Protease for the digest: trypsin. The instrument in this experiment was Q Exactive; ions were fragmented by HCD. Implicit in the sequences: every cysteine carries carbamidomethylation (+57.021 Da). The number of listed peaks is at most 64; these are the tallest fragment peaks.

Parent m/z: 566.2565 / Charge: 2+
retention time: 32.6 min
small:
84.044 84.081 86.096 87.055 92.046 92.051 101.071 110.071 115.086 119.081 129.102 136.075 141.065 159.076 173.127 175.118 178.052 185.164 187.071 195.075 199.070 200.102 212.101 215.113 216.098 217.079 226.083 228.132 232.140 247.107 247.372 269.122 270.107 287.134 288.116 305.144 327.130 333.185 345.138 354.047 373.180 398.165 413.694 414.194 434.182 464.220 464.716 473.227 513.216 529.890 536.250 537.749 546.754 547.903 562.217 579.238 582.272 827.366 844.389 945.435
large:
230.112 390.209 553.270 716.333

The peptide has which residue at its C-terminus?
Arginine (R)

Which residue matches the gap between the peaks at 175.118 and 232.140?
gap=57.022; residue=glycine (G); residue mass=57.021

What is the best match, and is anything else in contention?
{"ADTQYYGTGR": "secure"}

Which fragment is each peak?
84.04 imm. Q-NH3, 101.07 imm. Q, 136.08 imm. Y, 159.08 a2, 175.12 y1, 187.07 b2, 199.07 int(DT-H2O), 212.10 int(TQ-H2O), 215.11 y2-NH3, 216.10 int(GTG), 217.08 int(DT), 230.11 int(TQ), 232.14 y2, 270.11 b3-H2O, 288.12 b3, 327.13 int(YY), 333.19 y3, 345.14 int(DTQ), 373.18 y4-NH3, 390.21 y4, 398.17 b4-H2O, 413.69 y7-H2O++, 464.22 y8-H2O++, 464.72 y8-NH3++, 473.23 y8++, 536.25 y5-NH3, 553.27 y5, 562.22 b5-NH3, 579.24 b5, 716.33 y6, 827.37 y7-NH3, 844.39 y7, 945.44 y8

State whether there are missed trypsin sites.
None present.